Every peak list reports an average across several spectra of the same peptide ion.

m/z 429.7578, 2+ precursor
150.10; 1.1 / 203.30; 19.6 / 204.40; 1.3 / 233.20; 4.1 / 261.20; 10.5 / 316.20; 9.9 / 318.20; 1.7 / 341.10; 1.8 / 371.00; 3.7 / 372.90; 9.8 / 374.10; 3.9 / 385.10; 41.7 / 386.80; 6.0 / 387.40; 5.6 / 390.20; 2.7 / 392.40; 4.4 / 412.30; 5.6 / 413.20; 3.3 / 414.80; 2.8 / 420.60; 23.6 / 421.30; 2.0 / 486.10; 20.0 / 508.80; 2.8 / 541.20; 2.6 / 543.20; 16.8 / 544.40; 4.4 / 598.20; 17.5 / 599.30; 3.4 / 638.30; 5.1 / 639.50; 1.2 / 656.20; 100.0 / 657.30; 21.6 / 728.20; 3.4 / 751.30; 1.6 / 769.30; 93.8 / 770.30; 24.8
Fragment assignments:
- y3 +LLA, 316.20
- y6 +PAG, 541.20
- y7 +G, 598.20
- b2 +FI, 261.20
- b5 +GPA, 486.10
- b6 +G, 543.20
- b7 +L, 656.20
- b8 +L, 769.30
- b7-18, 638.30
- b8-18, 751.30
- parent-18^2, 420.60
- y7 iso1, 599.30
- b7 iso1, 657.30
- b8 iso1, 770.30
Best match: FIGPAGLLA - 99%
PTMs: none; Elemental formula: C42H67N9O10; Monoisotopic mass: 857.5011 Da; Matched intensity: 73%; Bond coverage: 6 of 8; From protein: Succinate dehydrogenase iron-sulfur subunit (sdhB, P07014); Species: Escherichia coli; Residues the ladder does not order: F1-I2, P4-A5

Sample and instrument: Sample species: Escherichia coli. Dissociation method: CID. MS2 resolution: low (0.5 m/z tolerance).